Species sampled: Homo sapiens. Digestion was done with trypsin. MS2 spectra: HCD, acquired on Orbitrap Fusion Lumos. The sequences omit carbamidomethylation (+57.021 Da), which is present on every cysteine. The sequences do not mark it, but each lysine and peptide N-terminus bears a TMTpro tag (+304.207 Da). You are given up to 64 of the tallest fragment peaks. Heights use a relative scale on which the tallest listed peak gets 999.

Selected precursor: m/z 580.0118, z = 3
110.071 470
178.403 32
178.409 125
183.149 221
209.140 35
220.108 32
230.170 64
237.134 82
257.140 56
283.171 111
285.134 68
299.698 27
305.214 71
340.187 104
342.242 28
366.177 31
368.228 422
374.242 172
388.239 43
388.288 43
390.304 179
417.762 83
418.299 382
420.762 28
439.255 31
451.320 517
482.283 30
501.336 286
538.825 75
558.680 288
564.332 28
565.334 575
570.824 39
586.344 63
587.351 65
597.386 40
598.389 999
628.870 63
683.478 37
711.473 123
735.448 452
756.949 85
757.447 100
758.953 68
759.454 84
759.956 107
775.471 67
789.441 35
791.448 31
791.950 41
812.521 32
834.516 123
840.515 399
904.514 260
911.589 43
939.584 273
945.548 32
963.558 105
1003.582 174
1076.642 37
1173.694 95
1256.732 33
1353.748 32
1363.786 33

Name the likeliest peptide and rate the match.
IM[Oxidation]PIEVHFK - firm, 99%

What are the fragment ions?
{"598.39": "y2", "565.33": "b2", "451.32": "y1", "110.07": "imm. H", "735.45": "y3", "368.23": "y3^2+", "840.52": "b5-CH4SO", "418.30": "b1", "558.68": "precursor-CH4SO^3+", "501.34": "b2-CH4SO", "939.58": "b6-CH4SO", "904.51": "b5", "390.30": "a1", "1003.58": "b6", "711.47": "b4-CH4SO", "834.52": "y4", "963.56": "y5", "340.19": "int PIE", "1173.69": "y7", "417.76": "y4^2+", "237.13": "int VH", "538.83": "y6^2+", "305.21": "cleaved tag", "285.13": "int HF", "775.47": "b4", "587.35": "y7^2+", "257.14": "int HF-CO", "570.82": "b7^2+", "1076.64": "y6", "209.14": "int VH-CO", "1256.73": "y8-CH4SO", "945.55": "y5-H2O", "439.26": "int PIEV", "366.18": "int EVH", "482.28": "y5^2+", "299.70": "y2^2+"}

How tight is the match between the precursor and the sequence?
m/z calculated: 580.0121. Resulting error: -0.5 ppm.

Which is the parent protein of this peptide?
Protein ENL (MLLT1, Q03111), residues 82 to 90.